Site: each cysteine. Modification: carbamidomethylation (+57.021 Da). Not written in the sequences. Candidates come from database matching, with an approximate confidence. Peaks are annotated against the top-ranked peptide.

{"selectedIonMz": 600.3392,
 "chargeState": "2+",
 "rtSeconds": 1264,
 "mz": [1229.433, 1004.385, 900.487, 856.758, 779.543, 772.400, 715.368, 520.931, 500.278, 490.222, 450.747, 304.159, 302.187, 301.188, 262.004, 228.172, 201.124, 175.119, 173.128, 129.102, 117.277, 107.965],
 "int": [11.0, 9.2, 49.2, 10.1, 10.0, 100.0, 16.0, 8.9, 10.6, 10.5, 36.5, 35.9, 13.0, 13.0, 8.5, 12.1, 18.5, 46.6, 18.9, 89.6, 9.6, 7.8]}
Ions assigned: y1 +R at 175.119 | y2 +E at 304.159 | y4 +GE at 490.222 | y6 +PK at 715.368 | y7 +G at 772.400 | y8 +K at 900.487 | y8++ at 450.747 | y9++ +V at 500.278 | b2 +VT at 201.124 | a2 at 173.128 | internal VK at 228.172
Possible peptides:
  VTVKGPKGEER, 99%
Mods: none
Chemical formula: C51H90N16O17
Calculated mass: 1198.6670 Da
Error: -2.6 ppm
Protein match: Filamin-A (FLNA, P21333)
Residues: 517-527
Residues the ladder does not order: V1-T2, P6-K7, G8-E9

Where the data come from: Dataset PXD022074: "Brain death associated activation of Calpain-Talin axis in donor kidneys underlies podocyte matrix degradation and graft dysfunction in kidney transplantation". Origin (species): Homo sapiens. Sample details: run type: fraction series; material: kidney cortex biopsy, pooled; fraction: gel slice 04. Digestion enzyme: trypsin. Instrument used: Q Exactive HF.